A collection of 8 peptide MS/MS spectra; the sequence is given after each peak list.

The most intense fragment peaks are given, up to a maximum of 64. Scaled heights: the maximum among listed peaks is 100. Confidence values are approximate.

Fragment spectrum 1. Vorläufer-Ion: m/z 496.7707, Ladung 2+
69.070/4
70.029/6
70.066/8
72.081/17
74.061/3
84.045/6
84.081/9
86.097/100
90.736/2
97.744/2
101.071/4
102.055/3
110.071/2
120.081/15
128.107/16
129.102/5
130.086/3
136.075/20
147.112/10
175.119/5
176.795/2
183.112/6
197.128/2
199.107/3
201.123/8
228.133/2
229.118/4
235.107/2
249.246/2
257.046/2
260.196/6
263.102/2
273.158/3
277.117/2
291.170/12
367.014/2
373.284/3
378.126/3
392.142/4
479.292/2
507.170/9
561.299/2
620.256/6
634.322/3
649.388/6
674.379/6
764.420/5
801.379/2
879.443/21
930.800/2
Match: IDDFEIIK
Confidence: almost certain, 99%
Mods: none
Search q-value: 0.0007
Protein's organism: Flavobacterium johnsoniae
Observed mass: 991.527 Da
Labelled peaks: 84.05 -> imm. E-H2O, 84.08 -> imm. K-NH3, 86.10 -> imm. L/I, 102.06 -> imm. E, 120.08 -> imm. F, 129.10 -> y1-H2O, 130.09 -> y1-NH3, 147.11 -> y1, 201.12 -> a2, 229.12 -> b2, 235.11 -> int DF-CO, 260.20 -> y2, 263.10 -> int DF, 277.12 -> int FE, 373.28 -> y3, 378.13 -> int DDF, 392.14 -> int DFE, 507.17 -> int DDFE, 620.26 -> b5, 649.39 -> y5, 764.42 -> y6, 879.44 -> y7

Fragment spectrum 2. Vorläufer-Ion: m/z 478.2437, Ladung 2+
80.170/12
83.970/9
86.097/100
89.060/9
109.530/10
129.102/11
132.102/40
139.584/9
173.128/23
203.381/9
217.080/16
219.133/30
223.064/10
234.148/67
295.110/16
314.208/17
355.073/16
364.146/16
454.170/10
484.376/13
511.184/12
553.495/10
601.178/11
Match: SEFM(ox)IISI
Confidence: almost certain, 99%
Mods: oxidation on M4
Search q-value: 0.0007
Protein's organism: Flavobacterium johnsoniae
Observed mass: 954.473 Da
Labelled peaks: 86.10 -> imm. L/I, 132.10 -> y1, 217.08 -> b2, 219.13 -> y2, 295.11 -> int FM(ox), 314.21 -> y3-H2O, 364.15 -> b3, 511.18 -> b4

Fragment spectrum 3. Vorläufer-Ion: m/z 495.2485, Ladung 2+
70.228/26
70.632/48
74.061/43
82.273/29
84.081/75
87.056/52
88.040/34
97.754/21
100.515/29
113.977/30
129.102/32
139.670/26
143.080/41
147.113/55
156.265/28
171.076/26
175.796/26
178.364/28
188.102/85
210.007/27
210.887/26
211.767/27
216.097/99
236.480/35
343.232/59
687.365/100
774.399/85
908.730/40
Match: NTSTNEPVK
Confidence: almost certain, 99%
Mods: none
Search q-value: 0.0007
Protein's organism: Flavobacterium johnsoniae
Observed mass: 988.482 Da
Labelled peaks: 74.06 -> imm. T, 84.08 -> imm. K-NH3, 87.06 -> a1, 129.10 -> y1-H2O, 147.11 -> y1, 188.10 -> a2, 216.10 -> b2, 343.23 -> y3, 687.37 -> y6, 774.40 -> y7

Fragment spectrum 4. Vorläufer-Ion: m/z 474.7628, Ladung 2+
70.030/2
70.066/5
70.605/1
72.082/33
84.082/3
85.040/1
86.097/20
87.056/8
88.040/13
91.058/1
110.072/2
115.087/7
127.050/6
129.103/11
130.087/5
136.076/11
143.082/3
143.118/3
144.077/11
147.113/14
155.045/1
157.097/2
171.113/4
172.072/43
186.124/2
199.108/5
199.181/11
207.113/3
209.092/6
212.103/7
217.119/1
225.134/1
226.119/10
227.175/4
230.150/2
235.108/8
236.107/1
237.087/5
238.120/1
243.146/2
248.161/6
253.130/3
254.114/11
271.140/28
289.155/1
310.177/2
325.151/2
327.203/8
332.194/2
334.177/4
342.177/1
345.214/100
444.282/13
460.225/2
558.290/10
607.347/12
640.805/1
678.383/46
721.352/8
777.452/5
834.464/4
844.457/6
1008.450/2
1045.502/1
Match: NGVAYVPTK
Confidence: almost certain, 99%
Mods: none
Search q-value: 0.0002
Observed mass: 947.511 Da
Labelled peaks: 70.07 -> imm. P, 72.08 -> imm. V, 84.08 -> imm. K-NH3, 87.06 -> a1, 129.10 -> y1-H2O, 130.09 -> y1-NH3, 136.08 -> imm. Y, 143.12 -> int VA-CO, 144.08 -> a2, 147.11 -> y1, 155.05 -> b2-NH3, 157.10 -> int GV, 171.11 -> int VA, 172.07 -> b2, 199.11 -> int PT, 207.11 -> int AY-CO, 230.15 -> y2-H2O, 235.11 -> int AY, 243.15 -> a3, 248.16 -> y2, 253.13 -> b3-H2O, 254.11 -> b3-NH3, 271.14 -> b3, 325.15 -> b4-NH3, 327.20 -> y3-H2O, 334.18 -> int VAY, 342.18 -> b4, 345.21 -> y3, 444.28 -> y4, 607.35 -> y5, 678.38 -> y6, 777.45 -> y7

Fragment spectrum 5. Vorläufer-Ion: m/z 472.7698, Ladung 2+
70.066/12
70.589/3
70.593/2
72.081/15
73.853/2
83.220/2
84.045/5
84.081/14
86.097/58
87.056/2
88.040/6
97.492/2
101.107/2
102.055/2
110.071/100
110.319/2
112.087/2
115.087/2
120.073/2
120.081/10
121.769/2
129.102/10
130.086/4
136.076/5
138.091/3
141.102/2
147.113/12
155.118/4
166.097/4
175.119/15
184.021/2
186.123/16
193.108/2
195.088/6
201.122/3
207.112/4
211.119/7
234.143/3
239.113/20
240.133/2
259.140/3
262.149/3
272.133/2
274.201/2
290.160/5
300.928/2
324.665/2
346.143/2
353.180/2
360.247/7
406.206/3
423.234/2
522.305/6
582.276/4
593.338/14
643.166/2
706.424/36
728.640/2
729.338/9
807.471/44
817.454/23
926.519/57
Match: HTLAVFTR
Confidence: almost certain, 99%
Mods: none
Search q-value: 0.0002
Observed mass: 943.525 Da
Labelled peaks: 72.08 -> imm. V, 86.10 -> imm. L/I, 110.07 -> imm. H, 112.09 -> imm. R-NH3, 120.08 -> imm. F, 175.12 -> y1, 211.12 -> a2, 239.11 -> b2, 259.14 -> y2-NH3, 406.21 -> y3-NH3, 423.23 -> b4, 522.31 -> b5, 593.34 -> y5, 706.42 -> y6, 807.47 -> y7

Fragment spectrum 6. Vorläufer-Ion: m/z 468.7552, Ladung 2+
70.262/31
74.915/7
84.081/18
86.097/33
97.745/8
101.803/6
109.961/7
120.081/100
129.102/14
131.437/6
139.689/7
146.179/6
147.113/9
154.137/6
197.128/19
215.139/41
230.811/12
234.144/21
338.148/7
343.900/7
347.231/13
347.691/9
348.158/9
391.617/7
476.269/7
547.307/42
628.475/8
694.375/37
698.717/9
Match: ELFAELSK
Confidence: almost certain, 99%
Mods: none
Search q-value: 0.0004
Protein's organism: Flavobacterium johnsoniae
Observed mass: 935.496 Da
Labelled peaks: 84.08 -> imm. K-NH3, 86.10 -> imm. L/I, 120.08 -> imm. F, 129.10 -> y1-H2O, 147.11 -> y1, 215.14 -> a2, 234.14 -> y2, 347.23 -> y3, 347.69 -> y6++, 476.27 -> y4, 547.31 -> y5, 694.38 -> y6

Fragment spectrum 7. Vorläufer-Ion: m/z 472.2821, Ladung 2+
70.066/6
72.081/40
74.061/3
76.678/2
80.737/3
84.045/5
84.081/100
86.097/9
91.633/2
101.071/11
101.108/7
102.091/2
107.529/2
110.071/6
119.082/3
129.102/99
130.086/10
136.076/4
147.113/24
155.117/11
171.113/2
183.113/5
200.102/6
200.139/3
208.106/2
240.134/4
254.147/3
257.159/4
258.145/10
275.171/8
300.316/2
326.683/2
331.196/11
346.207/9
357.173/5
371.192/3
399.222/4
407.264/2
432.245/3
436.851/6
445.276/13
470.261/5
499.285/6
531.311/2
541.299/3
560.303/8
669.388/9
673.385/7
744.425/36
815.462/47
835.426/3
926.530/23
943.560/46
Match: KAALDVAQK
Confidence: almost certain, 99%
Mods: none
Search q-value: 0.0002
Protein's organism: Flavobacterium johnsoniae
Observed mass: 942.550 Da
Labelled peaks: 72.08 -> imm. V, 84.05 -> imm. Q-NH3, 84.08 -> imm. K-NH3, 86.10 -> imm. L/I, 101.07 -> imm. Q, 101.11 -> a1, 129.10 -> y1-H2O, 130.09 -> y1-NH3, 147.11 -> y1, 183.11 -> b2-NH3, 200.14 -> b2, 254.15 -> b3-NH3, 257.16 -> y2-H2O, 258.15 -> y2-NH3, 275.17 -> y2, 326.68 -> b7-NH3++, 346.21 -> y3, 371.19 -> int AALD, 399.22 -> b8++, 445.28 -> y4, 499.29 -> b5, 560.30 -> y5, 669.39 -> b7, 673.39 -> y6, 744.43 -> y7, 815.46 -> y8, 943.56 -> precursor

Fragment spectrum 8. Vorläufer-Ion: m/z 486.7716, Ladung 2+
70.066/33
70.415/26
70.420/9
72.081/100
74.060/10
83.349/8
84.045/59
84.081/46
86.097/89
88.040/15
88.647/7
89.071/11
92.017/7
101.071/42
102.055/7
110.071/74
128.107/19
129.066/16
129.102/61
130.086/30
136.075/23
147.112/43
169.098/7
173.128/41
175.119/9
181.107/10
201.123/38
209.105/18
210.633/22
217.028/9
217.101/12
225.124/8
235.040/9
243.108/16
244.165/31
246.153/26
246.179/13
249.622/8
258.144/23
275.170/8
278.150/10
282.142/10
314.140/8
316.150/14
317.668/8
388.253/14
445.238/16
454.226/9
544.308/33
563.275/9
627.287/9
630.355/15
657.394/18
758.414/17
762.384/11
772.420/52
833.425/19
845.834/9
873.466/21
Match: VTDIVSNPK
Confidence: almost certain, 99%
Mods: none
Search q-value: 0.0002
Observed mass: 971.529 Da
Labelled peaks: 70.07 -> imm. P, 72.08 -> imm. V, 74.06 -> imm. T, 84.08 -> imm. K-NH3, 86.10 -> imm. L/I, 88.04 -> imm. D, 129.10 -> y1-H2O, 130.09 -> y1-NH3, 147.11 -> y1, 173.13 -> a2, 201.12 -> b2, 244.17 -> y2, 316.15 -> b3, 445.24 -> y4, 544.31 -> y5, 657.39 -> y6, 772.42 -> y7, 873.47 -> y8

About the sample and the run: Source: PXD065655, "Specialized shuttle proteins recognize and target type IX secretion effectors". The sample was prepared from Flavobacterium johnsoniae. Digested with trypsin. Instrument used: Q Exactive Plus. These are deconvoluted peaks, so an ion of higher charge, the precursor included, can appear at its 1+ m/z.